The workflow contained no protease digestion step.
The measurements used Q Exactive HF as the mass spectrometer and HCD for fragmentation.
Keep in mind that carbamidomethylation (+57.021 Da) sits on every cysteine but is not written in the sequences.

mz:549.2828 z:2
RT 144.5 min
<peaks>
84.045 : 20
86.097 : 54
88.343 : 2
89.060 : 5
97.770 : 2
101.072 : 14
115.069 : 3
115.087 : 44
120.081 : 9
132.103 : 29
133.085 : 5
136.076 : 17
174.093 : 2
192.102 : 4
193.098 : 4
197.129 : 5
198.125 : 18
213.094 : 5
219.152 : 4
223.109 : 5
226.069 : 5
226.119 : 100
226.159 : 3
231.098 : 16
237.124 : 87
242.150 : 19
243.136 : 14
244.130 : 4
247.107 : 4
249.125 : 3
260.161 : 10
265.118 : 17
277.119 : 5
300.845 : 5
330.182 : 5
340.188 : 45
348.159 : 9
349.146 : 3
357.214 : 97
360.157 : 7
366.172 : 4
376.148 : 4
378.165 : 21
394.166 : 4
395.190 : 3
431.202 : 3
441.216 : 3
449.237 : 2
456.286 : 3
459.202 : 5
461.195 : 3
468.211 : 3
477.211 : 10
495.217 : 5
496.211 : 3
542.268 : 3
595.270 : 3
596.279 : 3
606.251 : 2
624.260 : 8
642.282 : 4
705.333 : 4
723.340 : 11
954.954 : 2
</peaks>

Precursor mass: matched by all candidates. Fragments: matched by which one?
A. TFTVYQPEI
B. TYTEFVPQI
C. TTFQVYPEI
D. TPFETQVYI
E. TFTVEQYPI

Choice B, TYTEFVPQI.

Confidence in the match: 99%
Peak assignments: y1 at 132.103 | y2 at 260.161 | y3 at 357.214 | y4 at 456.286 | b2 at 265.118 | b3 at 366.172 | b4 at 495.217 | b5 at 642.282 | y2-H2O at 242.150 | y2-NH3 at 243.136 | y3-NH3 at 340.188 | b2-H2O at 247.107 | b3-H2O at 348.159 | b5-H2O at 624.260 | b6-H2O at 723.340 | a2 at 237.124 | internal VP at 197.129 | internal PQ-CO at 198.125 | internal PQ at 226.119 | internal TE at 231.098 | internal EF-CO at 249.125 | internal EF at 277.119 | internal TEF-H2O at 360.157 | internal TEF at 378.165 | internal YTE at 394.166 | immonium E-H2O at 84.045 | immonium L/I at 86.097 | immonium Q at 101.072 | immonium F at 120.081 | immonium Y at 136.076